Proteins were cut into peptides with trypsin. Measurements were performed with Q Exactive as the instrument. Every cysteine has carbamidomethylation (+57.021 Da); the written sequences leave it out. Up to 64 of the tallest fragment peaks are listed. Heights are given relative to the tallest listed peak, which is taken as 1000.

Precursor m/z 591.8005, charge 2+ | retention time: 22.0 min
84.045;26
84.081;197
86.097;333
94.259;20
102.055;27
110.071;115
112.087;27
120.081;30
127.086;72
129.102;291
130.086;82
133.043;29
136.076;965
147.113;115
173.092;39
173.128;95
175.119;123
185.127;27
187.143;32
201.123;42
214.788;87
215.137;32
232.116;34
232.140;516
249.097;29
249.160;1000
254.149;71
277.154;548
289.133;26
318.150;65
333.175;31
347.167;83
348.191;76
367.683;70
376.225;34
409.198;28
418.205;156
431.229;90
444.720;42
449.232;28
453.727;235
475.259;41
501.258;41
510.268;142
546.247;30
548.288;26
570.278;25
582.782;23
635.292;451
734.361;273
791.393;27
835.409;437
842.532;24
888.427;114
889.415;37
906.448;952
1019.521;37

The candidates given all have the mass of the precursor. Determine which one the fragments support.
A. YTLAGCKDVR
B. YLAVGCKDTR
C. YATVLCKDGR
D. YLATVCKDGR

D, YLATVCKDGR. Tally of matched b and y ions: 6 for A, 9 for B, 8 for C and 16 for D.

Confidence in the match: high
Peak identities: Imm-K-NH3 = 84.081, Imm-L/I = 86.097, Imm-R-NH3 = 112.087, Imm-C(cam) = 133.043, Imm-Y = 136.076, int AT = 173.092, int TV-CO = 173.128, y1 = 175.119, int LA = 185.127, int TV = 201.123, y2 = 232.140, a2 = 249.160, b2 = 277.154, int CK = 289.133, y5++ = 318.150, y3 = 347.167, b3 = 348.191, y6++ = 367.683, y7-H2O++ = 409.198, y7++ = 418.205, b4-H2O = 431.229, y8-H2O++ = 444.720, y8++ = 453.727, y4 = 475.259, y9-H2O++ = 501.258, y9++ = 510.268, y5 = 635.292, y6 = 734.361, y7 = 835.409, y8-H2O = 888.427, y8-NH3 = 889.415, y8 = 906.448, y9 = 1019.521